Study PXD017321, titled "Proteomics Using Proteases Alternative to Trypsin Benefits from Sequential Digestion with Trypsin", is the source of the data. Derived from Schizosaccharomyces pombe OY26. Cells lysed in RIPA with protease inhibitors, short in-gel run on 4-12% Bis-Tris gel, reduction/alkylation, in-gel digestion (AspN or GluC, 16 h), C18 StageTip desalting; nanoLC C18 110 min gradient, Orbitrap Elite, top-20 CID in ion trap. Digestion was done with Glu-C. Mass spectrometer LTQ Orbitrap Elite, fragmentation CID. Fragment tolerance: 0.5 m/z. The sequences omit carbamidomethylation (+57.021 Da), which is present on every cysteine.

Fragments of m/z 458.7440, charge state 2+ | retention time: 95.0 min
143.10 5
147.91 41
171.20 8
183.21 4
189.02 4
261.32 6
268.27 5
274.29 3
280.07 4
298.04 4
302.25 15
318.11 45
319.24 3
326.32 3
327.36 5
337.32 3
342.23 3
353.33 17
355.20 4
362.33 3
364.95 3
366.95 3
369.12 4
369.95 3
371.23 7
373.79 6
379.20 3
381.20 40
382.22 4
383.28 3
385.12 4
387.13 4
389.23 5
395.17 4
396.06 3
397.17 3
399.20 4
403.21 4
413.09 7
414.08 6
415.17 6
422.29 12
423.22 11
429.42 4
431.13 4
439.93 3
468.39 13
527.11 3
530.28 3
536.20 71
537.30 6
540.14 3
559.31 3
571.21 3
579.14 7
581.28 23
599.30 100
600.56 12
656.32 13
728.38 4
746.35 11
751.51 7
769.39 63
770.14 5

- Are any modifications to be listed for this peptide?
  No, there is none to report.

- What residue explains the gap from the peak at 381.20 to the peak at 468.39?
  The difference is 87.19, which corresponds to serine (S), residue mass 87.03.

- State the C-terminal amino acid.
  E = glutamate.

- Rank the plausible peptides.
  VAPLSMGIE
Certainty: 99%
Competing matches: none close

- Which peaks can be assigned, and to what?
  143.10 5 a_2
147.91 41 y_1
171.20 8 b_2
183.21 4 n/a
189.02 4 n/a
261.32 6 n/a
268.27 5 b_3
274.29 3 n/a
280.07 4 n/a
298.04 4 n/a
302.25 15 n/a
318.11 45 y_3
319.24 3 n/a
326.32 3 n/a
327.36 5 n/a
337.32 3 n/a
342.23 3 n/a
353.33 17 a_4
355.20 4 n/a
362.33 3 n/a
364.95 3 n/a
366.95 3 n/a
369.12 4 n/a
369.95 3 n/a
371.23 7 n/a
373.79 6 n/a
379.20 3 n/a
381.20 40 b_4
382.22 4 b_4+i
383.28 3 n/a
385.12 4 n/a
387.13 4 n/a
389.23 5 n/a
395.17 4 n/a
396.06 3 n/a
397.17 3 n/a
399.20 4 n/a
403.21 4 n/a
413.09 7 n/a
414.08 6 n/a
415.17 6 n/a
422.29 12 n/a
423.22 11 n/a
429.42 4 n/a
431.13 4 y_4-H2O
439.93 3 n/a
468.39 13 b_5
527.11 3 n/a
530.28 3 n/a
536.20 71 y_5
537.30 6 y_5+i
540.14 3 n/a
559.31 3 n/a
571.21 3 n/a
579.14 7 n/a
581.28 23 b_6-H2O
599.30 100 b_6
600.56 12 n/a
656.32 13 b_7
728.38 4 y_7-H2O
746.35 11 y_7
751.51 7 n/a
769.39 63 b_8
770.14 5 n/a

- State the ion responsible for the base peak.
  The annotation at m/z 599.30 is b_6, which stands for the first 6 residues (VAPLSM), charge 1+.

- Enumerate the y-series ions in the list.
  y1, y3, y5 and y7.

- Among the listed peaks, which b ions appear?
  b2, b3, b4, b5, b6, b7 and b8.

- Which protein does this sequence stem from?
  Probable heat shock protein ssa2 (ssa2, O59855), residues 394 to 402.